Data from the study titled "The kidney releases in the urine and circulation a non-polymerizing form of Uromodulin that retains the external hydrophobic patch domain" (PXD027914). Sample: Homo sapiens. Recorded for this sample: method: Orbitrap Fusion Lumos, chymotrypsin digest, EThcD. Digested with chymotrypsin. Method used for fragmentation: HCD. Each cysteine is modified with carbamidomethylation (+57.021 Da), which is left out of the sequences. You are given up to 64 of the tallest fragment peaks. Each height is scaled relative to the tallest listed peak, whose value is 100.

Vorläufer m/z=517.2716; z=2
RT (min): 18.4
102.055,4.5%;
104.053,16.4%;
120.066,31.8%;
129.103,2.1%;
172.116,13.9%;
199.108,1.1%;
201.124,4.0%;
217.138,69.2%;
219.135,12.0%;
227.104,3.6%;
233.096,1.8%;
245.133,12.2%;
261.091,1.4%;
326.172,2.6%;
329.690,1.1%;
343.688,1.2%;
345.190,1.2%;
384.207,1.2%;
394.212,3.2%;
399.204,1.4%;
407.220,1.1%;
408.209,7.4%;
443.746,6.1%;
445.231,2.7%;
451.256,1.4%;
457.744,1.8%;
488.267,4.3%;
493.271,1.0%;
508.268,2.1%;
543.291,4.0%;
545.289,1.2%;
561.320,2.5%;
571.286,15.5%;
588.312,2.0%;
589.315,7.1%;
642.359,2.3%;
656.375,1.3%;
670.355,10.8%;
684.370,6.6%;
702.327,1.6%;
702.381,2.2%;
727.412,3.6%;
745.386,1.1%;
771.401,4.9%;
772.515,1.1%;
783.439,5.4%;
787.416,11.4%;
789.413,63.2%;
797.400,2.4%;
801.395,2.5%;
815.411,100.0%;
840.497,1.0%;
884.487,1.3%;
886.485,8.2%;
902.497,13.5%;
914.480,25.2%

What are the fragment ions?
y1-H2O at 102.055; imm M at 104.053; y1 at 120.066; internal TP at 199.108; y2-H2O at 201.124; a2 at 217.138; y2 at 219.135; internal PE at 227.104; b2 at 245.133; internal PEV at 326.172; b6²⁺ at 343.688; internal SRT at 345.190; b7-H2O²⁺ at 399.204; b7²⁺ at 408.209; y4 at 445.231; b8²⁺ at 457.744; b4 at 488.267; p-H2O²⁺ at 508.268; a5 at 561.320; b5 at 589.315; y6-H2O at 684.370; y6 at 702.381; y7-H2O at 771.401; a7 at 787.416; y7 at 789.413; b7-H2O at 797.400; b7 at 815.411; y8-H2O at 884.487; a8 at 886.485; y8 at 902.497; b8 at 914.480

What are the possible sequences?
MISRTPEVT
Confidence: 99%

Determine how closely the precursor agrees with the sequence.
From the calculated m/z, 517.2710, an error of +1.2 ppm follows.